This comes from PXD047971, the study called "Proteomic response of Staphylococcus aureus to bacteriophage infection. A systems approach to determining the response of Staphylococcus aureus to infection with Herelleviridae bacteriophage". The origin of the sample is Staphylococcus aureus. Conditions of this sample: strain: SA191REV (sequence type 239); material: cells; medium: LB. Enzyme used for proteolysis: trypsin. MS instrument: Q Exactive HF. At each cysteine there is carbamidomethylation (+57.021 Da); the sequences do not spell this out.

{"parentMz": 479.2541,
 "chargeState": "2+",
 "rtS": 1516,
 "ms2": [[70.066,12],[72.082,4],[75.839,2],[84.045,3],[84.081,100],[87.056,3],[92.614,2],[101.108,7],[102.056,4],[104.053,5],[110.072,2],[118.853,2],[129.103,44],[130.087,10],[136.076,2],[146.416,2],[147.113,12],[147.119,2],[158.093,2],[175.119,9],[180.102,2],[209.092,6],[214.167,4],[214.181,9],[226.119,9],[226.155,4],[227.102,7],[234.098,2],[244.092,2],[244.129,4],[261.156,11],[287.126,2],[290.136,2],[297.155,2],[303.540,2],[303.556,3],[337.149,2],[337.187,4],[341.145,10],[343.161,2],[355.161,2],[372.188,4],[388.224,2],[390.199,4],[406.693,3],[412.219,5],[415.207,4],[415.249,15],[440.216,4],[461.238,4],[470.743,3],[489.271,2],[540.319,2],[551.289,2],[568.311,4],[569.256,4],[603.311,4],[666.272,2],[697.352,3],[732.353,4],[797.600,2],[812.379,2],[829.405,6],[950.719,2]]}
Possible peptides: {"KPENVENK": 0.99}
Modified residues: none
Bond coverage: 7 of 7
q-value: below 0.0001
Precursor neutral mass: 956.494 Da
Residues the ladder does not order: none
What each peak is: 147.11 [y1]; 261.16 [y2]; 390.20 [y3]; 489.27 [y4]; 603.31 [y5]; 732.35 [y6]; 829.41 [y7]; 415.21 [y7(2+)]; 226.16 [b2]; 568.31 [b5]; 697.35 [b6]; 129.10 [y1-18]; 130.09 [y1-17]; 244.13 [y2-17]; 372.19 [y3-18]; 812.38 [y7-17]; 406.69 [y7-17(2+)]; 337.19 [b3-18]; 226.12 [b4-18(2+)]; 101.11 [a1]; 540.32 [a5]; 470.74 [p-17(2+)]; 341.15 [internal PEN]; 343.16 [internal ENV]; 440.22 [internal PENV]; 569.26 [internal PENVE]; 70.07 [immonium P]; 72.08 [immonium V]; 84.05 [immonium E-18]; 84.08 [immonium K-17]; 87.06 [immonium N]; 102.06 [immonium E]